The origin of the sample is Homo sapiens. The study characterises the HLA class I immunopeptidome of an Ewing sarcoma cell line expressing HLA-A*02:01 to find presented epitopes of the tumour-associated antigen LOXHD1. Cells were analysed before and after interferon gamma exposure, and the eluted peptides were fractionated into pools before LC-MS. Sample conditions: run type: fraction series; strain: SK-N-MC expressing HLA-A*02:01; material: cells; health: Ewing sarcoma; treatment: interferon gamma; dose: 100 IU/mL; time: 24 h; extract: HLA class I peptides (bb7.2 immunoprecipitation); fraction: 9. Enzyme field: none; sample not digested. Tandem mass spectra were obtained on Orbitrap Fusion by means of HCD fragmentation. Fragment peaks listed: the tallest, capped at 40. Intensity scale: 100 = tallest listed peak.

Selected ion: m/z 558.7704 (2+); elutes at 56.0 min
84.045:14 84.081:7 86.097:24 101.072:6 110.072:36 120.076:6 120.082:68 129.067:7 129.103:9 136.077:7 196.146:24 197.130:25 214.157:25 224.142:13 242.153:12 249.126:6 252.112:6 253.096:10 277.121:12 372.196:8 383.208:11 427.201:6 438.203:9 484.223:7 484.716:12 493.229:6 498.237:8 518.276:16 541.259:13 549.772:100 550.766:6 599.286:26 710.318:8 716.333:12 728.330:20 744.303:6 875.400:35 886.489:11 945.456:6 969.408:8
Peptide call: QLFETDHNL
How sure: near certain
Mods: none
Elemental formula: C49H73N13O17
Monoisotopic mass: 1115.5247 Da
Matched intensity: 77%
Cleavages seen: 6 of 8
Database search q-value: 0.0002
Protein match: RWD domain-containing protein 1 (RWDD1, Q9H446)
Taxon: Homo sapiens
Precursor neutral mass: 1115.526 Da
Order taken from the database: Q1-L2, H7-N8
Labelled peaks:
84.045,immonium E-18
86.097,immonium L/I
101.072,a_1
110.072,immonium H
120.082,immonium F
214.157,a_2
224.142,b_2-18
242.153,b_2
249.126,int. FE-28
252.112,int. HN
253.096,int. DH
277.121,int. FE
372.196,b_3-17
383.208,y_3
427.201,b_7-18^2
438.203,y_7^2
484.223,b_8-18^2
484.716,b_8-17^2
493.229,b_8^2
498.237,y_4
549.772,p-18^2
599.286,y_5
710.318,y_6-18
716.333,b_6-18
728.330,y_6
875.400,y_7